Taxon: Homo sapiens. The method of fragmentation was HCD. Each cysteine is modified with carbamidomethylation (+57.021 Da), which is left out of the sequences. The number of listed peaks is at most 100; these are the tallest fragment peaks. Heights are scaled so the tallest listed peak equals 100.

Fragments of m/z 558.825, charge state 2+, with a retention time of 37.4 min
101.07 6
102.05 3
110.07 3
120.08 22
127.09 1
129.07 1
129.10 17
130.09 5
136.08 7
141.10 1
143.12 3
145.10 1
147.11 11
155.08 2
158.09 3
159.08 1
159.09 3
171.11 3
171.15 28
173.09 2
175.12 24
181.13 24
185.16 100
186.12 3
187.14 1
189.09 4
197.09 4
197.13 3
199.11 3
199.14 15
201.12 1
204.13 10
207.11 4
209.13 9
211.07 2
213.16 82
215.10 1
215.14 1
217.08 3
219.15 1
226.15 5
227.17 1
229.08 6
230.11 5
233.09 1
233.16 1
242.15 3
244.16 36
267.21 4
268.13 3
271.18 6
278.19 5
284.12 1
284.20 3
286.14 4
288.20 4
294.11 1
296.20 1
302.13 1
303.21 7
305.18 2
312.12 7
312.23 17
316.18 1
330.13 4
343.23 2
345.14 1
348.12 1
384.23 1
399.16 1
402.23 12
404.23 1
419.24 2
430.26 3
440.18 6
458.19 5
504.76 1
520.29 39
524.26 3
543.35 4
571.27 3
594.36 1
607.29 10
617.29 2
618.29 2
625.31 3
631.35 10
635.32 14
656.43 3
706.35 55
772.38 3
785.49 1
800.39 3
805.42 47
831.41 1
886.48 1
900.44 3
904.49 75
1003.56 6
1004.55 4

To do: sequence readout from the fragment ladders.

Precursor m/z 558.825 at 2+ works out to 1115.635 Da neutral mass.

y ladder (C-terminus first), start = water + proton (19.018):
y1 175.12: +156.10 = R
y2 288.20: +113.08 = L/I
y3 419.24: +131.04 = M
y4 520.29: +101.05 = T
y5 635.32: +115.03 = D
y6 706.35: +71.03 = A
y7 805.42: +99.07 = V
y8 904.49: +99.07 = V
y9 1003.56: +99.07 = V
Interval from the last y ion to the full peptide (MH+): 113.08 = L/I

The b ladder begins at 1.007 (a proton) and is read from the N-terminus:
b2 213.16: +212.15 = a gap (could be L/I + V, in either order)
b3 312.23: +99.07 = V

matched_peptide = IVVVADTMLR; calculated_mass = 1115.637 Da. The ladders do not distinguish L from I.

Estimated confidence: confident
Annotated peaks:
143.12	int(VA-CO)
158.09	y1-NH3
171.11	int(VA)
171.15	int(VV-CO)
175.12	y1
185.16	a2
189.09	int(DT-CO)
199.14	int(VV)
213.16	b2
217.08	int(DT)
233.09	int(TM)
271.18	y2-NH3
286.14	int(VAD)
288.20	y2
312.23	b3
348.12	int(DTM)
419.24	y3
520.29	y4
618.29	y5-NH3
635.32	y5
706.35	y6
805.42	y7
886.48	y8-H2O
904.49	y8
1003.56	y9